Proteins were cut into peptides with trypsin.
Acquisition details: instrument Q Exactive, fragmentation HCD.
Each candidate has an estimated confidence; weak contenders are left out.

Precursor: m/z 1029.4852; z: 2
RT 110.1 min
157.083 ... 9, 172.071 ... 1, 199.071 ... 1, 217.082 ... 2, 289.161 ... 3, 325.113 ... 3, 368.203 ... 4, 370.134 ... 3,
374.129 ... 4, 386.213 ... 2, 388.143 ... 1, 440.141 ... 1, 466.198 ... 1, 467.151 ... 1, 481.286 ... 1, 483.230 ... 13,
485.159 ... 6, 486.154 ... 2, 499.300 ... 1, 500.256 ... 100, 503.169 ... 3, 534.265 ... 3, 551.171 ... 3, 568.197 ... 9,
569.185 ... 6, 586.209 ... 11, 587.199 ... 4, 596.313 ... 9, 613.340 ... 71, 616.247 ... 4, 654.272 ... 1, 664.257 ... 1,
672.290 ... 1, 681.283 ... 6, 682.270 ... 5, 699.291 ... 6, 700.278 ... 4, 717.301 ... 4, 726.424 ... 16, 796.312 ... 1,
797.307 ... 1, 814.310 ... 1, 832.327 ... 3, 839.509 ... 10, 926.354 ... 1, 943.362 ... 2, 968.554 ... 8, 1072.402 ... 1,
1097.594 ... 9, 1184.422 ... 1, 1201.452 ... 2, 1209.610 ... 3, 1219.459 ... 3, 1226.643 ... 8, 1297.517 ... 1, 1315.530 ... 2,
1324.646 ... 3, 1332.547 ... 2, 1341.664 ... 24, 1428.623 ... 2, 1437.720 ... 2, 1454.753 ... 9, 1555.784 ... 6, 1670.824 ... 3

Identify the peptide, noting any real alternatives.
{"ESGNDTIDEEELILPNRN": "confident"}

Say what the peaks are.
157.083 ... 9 n/a, 172.071 ... 1 internal-GN, 199.071 ... 1 b2-H2O, 217.082 ... 2 b2, 289.161 ... 3 y2, 325.113 ... 3 n/a, 368.203 ... 4 internal-PNR, 370.134 ... 3 b4-H2O,
374.129 ... 4 internal-SGND, 386.213 ... 2 n/a, 388.143 ... 1 b4, 440.141 ... 1 n/a, 466.198 ... 1 n/a, 467.151 ... 1 n/a, 481.286 ... 1 internal-LPNR, 483.230 ... 13 y4-NH3,
485.159 ... 6 b5-H2O, 486.154 ... 2 n/a, 499.300 ... 1 n/a, 500.256 ... 100 y4, 503.169 ... 3 b5, 534.265 ... 3 n/a, 551.171 ... 3 n/a, 568.197 ... 9 n/a,
569.185 ... 6 n/a, 586.209 ... 11 b6-H2O, 587.199 ... 4 b6-NH3, 596.313 ... 9 y5-NH3, 613.340 ... 71 y5, 616.247 ... 4 n/a, 654.272 ... 1 n/a, 664.257 ... 1 n/a,
672.290 ... 1 n/a, 681.283 ... 6 n/a, 682.270 ... 5 n/a, 699.291 ... 6 b7-H2O, 700.278 ... 4 b7-NH3, 717.301 ... 4 b7, 726.424 ... 16 y6, 796.312 ... 1 n/a,
797.307 ... 1 n/a, 814.310 ... 1 b8-H2O, 832.327 ... 3 b8, 839.509 ... 10 y7, 926.354 ... 1 n/a, 943.362 ... 2 b9-H2O, 968.554 ... 8 y8, 1072.402 ... 1 b10-H2O,
1097.594 ... 9 y9, 1184.422 ... 1 n/a, 1201.452 ... 2 b11-H2O, 1209.610 ... 3 y10-NH3, 1219.459 ... 3 b11, 1226.643 ... 8 y10, 1297.517 ... 1 n/a, 1315.530 ... 2 b12-NH3,
1324.646 ... 3 y11-NH3, 1332.547 ... 2 b12, 1341.664 ... 24 y11, 1428.623 ... 2 n/a, 1437.720 ... 2 y12-NH3, 1454.753 ... 9 y12, 1555.784 ... 6 y13, 1670.824 ... 3 y14

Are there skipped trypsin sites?
1 missed: after R17.